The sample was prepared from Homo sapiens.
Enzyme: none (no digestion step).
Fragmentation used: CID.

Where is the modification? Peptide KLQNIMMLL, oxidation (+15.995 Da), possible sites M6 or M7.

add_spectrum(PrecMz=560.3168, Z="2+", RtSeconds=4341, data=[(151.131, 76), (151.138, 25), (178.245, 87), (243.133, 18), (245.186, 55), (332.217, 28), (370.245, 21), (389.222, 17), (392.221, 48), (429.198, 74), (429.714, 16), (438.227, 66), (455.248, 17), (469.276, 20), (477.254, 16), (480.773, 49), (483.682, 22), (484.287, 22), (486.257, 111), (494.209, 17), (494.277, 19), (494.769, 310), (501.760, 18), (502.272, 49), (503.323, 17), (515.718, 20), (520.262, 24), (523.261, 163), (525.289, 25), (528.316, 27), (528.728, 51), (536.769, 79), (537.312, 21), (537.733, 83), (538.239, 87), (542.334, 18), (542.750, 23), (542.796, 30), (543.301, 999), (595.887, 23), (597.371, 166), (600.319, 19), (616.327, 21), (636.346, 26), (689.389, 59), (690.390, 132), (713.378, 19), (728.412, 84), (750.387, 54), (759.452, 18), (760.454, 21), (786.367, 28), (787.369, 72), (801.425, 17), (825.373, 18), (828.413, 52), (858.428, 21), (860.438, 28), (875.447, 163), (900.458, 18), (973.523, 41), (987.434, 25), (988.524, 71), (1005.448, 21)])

The modified residue is M7: KLQNIMM[Oxidation]LL. y3 at 392.221 and b6 at 728.412: consistent with M7, not with M6.

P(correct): 99%
Labelled peaks: 494.769 (b8++), 597.371 (b5), 875.447 (b7), 523.261 (y4), 486.257 (b8-NH3++), 728.412 (b6), 988.524 (b8), 438.227 (b7++), 245.186 (y2), 750.387 (y6), 392.221 (y3), 528.316 (precursor-CH4SO++), 636.346 (y5), 484.287 (b4), 858.428 (b7-NH3), 370.245 (b3), 469.276 (int(LQNI)), 429.714 (b7-NH3++)